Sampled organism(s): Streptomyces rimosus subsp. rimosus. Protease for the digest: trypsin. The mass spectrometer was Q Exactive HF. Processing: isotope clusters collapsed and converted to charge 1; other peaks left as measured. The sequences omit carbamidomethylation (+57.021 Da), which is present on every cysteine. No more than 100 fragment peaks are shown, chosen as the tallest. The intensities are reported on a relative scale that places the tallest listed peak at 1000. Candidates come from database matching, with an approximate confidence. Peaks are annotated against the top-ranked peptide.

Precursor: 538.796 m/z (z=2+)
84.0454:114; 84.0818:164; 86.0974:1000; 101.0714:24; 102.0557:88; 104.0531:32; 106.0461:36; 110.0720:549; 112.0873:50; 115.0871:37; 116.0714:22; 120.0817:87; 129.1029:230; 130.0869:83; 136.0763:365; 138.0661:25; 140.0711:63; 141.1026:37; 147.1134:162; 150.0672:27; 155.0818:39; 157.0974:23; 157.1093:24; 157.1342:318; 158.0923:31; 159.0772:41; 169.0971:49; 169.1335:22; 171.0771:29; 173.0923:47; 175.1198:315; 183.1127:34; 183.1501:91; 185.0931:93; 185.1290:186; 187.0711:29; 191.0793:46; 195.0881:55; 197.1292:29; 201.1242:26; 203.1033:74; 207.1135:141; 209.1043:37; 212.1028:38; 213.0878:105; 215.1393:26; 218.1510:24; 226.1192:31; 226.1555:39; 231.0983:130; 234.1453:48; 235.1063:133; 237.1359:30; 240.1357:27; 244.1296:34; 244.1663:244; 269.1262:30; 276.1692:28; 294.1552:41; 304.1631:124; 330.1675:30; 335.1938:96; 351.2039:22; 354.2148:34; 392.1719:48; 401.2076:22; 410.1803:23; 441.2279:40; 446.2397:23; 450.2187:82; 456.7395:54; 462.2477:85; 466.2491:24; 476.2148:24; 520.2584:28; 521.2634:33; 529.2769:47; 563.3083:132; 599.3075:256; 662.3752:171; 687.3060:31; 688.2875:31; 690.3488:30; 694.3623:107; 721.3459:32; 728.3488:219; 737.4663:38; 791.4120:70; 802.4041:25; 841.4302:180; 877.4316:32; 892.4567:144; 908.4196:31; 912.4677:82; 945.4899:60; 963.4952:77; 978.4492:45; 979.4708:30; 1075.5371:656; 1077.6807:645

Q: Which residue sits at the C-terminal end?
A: Lysine, i.e. K.

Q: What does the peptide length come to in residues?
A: 10 residues in total.

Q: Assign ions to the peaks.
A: 84.05 -> E-H2O immonium; 84.08 -> K-NH3 immonium; 86.10 -> L/I immonium; 102.06 -> E immonium; 129.10 -> y1-H2O; 130.09 -> y1-NH3; 147.11 -> y1; 157.13 -> a2; 185.13 -> b2; 234.15 -> y2; 330.17 -> int(TEV); 335.19 -> y3; 450.22 -> y4; 563.31 -> y5; 662.38 -> y6; 791.41 -> y7; 892.46 -> y8; 912.47 -> b9-H2O; 945.49 -> y9-H2O; 963.50 -> y9

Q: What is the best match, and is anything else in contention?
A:
1. LATEVLDTSK (near certain)

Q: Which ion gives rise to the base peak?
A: The signal at m/z 86.0974 corresponds to L/I immonium, namely the immonium ion of leucine or isoleucine.

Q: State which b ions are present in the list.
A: b2.

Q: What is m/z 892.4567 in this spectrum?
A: The peak at m/z 892.4567 belongs to y8, i.e. the last 8 residues (TEVLDTSK), charge 1+.